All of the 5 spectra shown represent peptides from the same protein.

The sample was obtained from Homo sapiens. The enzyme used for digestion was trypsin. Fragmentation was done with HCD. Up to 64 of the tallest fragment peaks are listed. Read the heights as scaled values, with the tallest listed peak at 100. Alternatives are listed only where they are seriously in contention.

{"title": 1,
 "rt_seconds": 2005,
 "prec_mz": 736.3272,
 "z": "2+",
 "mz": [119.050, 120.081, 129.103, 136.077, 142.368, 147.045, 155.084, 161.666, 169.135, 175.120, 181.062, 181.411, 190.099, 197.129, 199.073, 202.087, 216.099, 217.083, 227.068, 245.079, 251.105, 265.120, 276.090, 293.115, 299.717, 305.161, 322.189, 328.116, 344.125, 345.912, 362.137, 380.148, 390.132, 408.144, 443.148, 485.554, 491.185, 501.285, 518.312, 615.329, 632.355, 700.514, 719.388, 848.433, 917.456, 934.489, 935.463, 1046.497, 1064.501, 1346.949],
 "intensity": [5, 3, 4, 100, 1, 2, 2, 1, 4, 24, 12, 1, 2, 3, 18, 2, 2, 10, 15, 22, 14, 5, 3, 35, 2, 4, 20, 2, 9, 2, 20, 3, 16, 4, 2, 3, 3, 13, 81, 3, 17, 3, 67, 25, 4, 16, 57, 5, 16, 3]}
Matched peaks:
mz,ion
120.081,immonium F
136.077,immonium Y
169.135,int. PV-CO
175.120,y1
197.129,int. PV
217.083,a2
227.068,b2-H2O
245.079,b2
265.120,int. YE-CO
293.115,int. YE
305.161,y2-NH3
322.189,y2
380.148,a3
390.132,b3-H2O
408.144,b3
501.285,y4-NH3
518.312,y4
615.329,y5-NH3
632.355,y5
719.388,y6
848.433,y7
917.456,y8-H2O
935.463,y8
1046.497,y9-H2O
1064.501,y9
Proposed peptide: EDYESQ(+0.98)SNPVFR (99%)

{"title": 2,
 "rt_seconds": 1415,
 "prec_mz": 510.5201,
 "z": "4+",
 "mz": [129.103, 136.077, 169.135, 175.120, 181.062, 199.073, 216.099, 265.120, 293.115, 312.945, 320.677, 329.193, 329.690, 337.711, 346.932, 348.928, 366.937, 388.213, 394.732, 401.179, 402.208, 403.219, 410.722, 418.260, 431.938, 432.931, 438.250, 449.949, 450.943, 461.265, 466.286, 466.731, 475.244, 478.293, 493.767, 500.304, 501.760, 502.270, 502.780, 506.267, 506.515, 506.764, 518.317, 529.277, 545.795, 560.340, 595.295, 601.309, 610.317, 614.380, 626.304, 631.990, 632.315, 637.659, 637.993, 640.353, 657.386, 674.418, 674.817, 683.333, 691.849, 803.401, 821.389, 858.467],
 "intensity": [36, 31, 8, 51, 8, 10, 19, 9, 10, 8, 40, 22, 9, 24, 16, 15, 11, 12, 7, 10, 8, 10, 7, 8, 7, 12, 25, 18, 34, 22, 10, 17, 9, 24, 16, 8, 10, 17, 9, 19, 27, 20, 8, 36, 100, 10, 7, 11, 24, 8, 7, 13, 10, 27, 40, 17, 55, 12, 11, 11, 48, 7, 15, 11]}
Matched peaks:
mz,ion
129.103,b2 2+
136.077,immonium Y
175.120,y1
216.099,int. SQ
265.120,int. YE-CO
293.115,int. YE
320.677,b5-NH3 2+
329.193,b5 2+
337.711,y5 2+
394.732,y6 2+
401.179,int. RED
402.208,b6-NH3 2+
410.722,b6 2+
438.250,y7 2+
461.265,y3-NH3
466.731,b7-NH3 2+
475.244,b7 2+
478.293,y3
493.767,y8-NH3 2+
500.304,int. PVFR
506.267,precursor-NH3 4+
506.515,precursor-NH3 4+ isotope
506.764,precursor-NH3 4+ 2nd isotope
529.277,int. KRED
545.795,y9 2+
560.340,y4-NH3
601.309,y10-H2O 2+
610.317,y10 2+
626.304,b10 2+
637.659,y15 3+
637.993,y15 3+ isotope
640.353,b5-NH3
657.386,y5-NH3
674.418,y5
674.817,b11-NH3 2+
683.333,b11 2+
691.849,y11 2+
858.467,y7-NH3
Proposed peptide: KKREDYESQSNPVFRR (99%)

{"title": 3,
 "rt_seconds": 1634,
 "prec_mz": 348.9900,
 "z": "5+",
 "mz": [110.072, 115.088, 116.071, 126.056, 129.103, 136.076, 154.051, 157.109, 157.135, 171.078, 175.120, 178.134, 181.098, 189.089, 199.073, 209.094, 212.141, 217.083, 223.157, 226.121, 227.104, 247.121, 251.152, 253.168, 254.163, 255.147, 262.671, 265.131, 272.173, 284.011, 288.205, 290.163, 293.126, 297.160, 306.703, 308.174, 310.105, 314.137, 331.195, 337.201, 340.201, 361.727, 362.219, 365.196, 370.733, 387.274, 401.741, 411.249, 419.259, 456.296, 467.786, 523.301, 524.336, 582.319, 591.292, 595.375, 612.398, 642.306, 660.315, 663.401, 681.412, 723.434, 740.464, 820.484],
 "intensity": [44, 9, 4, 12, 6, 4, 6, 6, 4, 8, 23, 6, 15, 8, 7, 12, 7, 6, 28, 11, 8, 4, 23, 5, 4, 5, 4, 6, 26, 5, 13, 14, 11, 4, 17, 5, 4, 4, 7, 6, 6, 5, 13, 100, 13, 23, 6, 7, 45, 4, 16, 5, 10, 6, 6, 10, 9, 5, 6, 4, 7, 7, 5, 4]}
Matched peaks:
mz,ion
110.072,immonium H
157.109,y1-H2O
175.120,y1
189.089,int. ES-CO
199.073,int. ES-H2O
209.094,int. PE-H2O
217.083,int. ES
223.157,a2
226.121,int. PQ
227.104,int. PE
251.152,b2
254.163,y2-H2O
255.147,y2-NH3
262.671,y4-NH3 2+
272.173,y2
290.163,b3-H2O
297.160,int. PQA
306.703,y5 2+
308.174,b3
314.137,int. PES
337.201,a4
362.219,y6-NH3 2+
365.196,b4
370.733,y6 2+
411.249,y3-NH3
419.259,y7 2+
467.786,y8 2+
523.301,y9-H2O 2+
524.336,y4-NH3
591.292,b6
595.375,y5-NH3
612.398,y5
660.315,b7-H2O
663.401,int. PPQALR
723.434,y6-NH3
740.464,y6
820.484,y7-NH3
Proposed peptide: HIGGPESEPPQALRPR (99%)

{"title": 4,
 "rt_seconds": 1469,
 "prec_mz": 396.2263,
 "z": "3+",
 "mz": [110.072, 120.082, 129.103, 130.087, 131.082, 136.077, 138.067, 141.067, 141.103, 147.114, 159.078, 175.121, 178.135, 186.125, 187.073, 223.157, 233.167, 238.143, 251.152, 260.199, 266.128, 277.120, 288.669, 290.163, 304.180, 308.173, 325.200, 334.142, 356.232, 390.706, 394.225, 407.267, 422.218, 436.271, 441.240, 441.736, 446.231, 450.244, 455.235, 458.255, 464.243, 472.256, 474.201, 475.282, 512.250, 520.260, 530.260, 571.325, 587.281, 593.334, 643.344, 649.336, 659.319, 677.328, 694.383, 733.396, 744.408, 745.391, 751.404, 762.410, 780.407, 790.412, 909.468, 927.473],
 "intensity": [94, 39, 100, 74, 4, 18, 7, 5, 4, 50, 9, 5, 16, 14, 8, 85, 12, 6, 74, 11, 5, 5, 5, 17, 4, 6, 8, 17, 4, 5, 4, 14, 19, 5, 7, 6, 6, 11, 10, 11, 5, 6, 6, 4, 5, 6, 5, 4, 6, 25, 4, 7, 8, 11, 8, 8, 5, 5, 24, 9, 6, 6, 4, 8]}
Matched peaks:
mz,ion
110.072,immonium H
120.082,immonium F
129.103,y1-H2O
130.087,y1-NH3
131.082,int. GT-CO
141.067,int. GT-H2O
147.114,y1
159.078,int. GT
186.125,int. GK
187.073,int. GE
223.157,a2
238.143,b5-H2O 2+
251.152,b2
260.199,y2
277.120,int. EF
288.669,b6-H2O 2+
290.163,b3-H2O
308.173,b3
334.142,int. GEF
356.232,int. IGKG
390.706,b8 2+
407.267,y3
436.271,b4
455.235,b9-H2O 2+
464.243,b9 2+
475.282,b5-H2O
593.334,y5
694.383,y6
733.396,y7-H2O
751.404,y7
780.407,b8
909.468,b9-H2O
927.473,b9
Proposed peptide: HIGKGTGEFIK (99%)

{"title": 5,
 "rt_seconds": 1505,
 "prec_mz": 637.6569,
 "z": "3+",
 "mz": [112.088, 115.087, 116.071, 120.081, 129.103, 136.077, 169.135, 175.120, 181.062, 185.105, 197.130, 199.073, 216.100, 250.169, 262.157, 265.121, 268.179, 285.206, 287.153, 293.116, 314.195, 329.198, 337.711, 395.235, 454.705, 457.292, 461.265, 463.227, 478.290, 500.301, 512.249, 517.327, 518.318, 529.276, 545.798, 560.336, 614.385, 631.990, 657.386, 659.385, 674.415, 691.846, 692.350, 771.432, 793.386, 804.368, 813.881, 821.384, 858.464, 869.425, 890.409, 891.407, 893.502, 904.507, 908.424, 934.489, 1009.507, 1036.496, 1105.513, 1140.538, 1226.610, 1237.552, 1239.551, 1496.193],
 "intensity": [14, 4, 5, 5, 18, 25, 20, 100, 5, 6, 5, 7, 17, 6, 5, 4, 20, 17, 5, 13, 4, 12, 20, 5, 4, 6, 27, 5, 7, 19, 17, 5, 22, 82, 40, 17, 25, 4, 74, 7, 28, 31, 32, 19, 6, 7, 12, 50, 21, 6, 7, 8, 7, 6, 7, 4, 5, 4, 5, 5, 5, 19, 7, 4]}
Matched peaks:
mz,ion
112.088,immonium R-NH3
120.081,immonium F
136.077,immonium Y
169.135,int. PV-CO
175.120,y1
197.130,int. PV
216.100,int. SQ
265.121,int. YE-CO
268.179,b2-NH3
285.206,b2
293.116,int. YE
314.195,y2-NH3
329.198,y5-NH3 2+
337.711,y5 2+
461.265,y3-NH3
478.290,y3
500.301,int. PVFR
512.249,b4-NH3
529.276,b4
545.798,y9 2+
560.336,y4-NH3
631.990,precursor-NH3 3+
657.386,y5-NH3
674.415,y5
691.846,y11 2+
692.350,y11 2+ isotope
771.432,y6-NH3
793.386,a6
813.881,y13 2+
821.384,b6
858.464,y7-NH3
890.409,b7-H2O
891.407,b7-H2O isotope
908.424,b7
1237.552,b10
Proposed peptide: KREDYESQSNPVFRR (99%)

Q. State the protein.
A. Chloride channel CLIC-like protein 1 (CLCC1, Q96S66).

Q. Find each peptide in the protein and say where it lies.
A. KKREDYESQSNPVFRR (84-99), KREDYESQSNPVFRR (85-99), EDYESQSNPVFR (87-98), HIGKGTGEFIK (314-324), HIGGPESEPPQALRPR (362-377).

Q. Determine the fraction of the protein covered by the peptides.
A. Sequence coverage is 8% (43 of 551 residues).